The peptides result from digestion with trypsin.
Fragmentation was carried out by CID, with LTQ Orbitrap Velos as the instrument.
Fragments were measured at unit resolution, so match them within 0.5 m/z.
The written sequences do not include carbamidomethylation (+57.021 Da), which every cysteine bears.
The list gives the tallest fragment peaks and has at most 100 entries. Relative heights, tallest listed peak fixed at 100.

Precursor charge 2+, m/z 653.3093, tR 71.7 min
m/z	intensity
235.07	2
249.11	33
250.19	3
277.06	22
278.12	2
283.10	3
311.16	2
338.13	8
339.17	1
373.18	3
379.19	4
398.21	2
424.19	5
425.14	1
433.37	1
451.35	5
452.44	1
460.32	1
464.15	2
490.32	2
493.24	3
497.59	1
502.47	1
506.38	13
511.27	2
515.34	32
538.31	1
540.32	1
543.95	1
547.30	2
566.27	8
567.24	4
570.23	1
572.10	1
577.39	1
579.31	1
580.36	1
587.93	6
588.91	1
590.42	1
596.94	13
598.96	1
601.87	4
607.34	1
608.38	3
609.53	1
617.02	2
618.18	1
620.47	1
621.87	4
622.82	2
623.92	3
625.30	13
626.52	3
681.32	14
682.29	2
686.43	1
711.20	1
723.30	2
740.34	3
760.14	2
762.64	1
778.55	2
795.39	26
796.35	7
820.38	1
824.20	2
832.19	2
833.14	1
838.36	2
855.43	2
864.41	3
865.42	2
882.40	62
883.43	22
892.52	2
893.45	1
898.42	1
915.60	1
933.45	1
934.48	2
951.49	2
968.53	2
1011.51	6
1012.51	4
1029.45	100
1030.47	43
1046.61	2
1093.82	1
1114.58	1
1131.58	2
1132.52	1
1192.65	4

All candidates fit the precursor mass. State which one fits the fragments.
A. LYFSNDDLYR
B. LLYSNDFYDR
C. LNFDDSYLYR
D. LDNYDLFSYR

Option A, LYFSNDDLYR.

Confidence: confident, 99%
Marked peaks: 338.13 y2; 451.35 y3; 566.27 y4; 681.32 y5; 795.39 y6; 882.40 y7; 1029.45 y8; 515.34 y8++; 1192.65 y9; 596.94 y9++; 277.06 b2; 424.19 b3; 511.27 b4; 625.30 b5; 740.34 b6; 968.53 b8; 864.41 y7-H2O; 1011.51 y8-H2O; 506.38 y8-H2O++; 493.24 b4-H2O; 608.38 b5-NH3; 249.11 a2; 425.14 b3 isotope; 452.44 y3 isotope; 567.24 y4 isotope; 609.53 b5-NH3 isotope; 682.29 y5 isotope; 796.35 y6 isotope; 883.43 y7 isotope; 1030.47 y8 isotope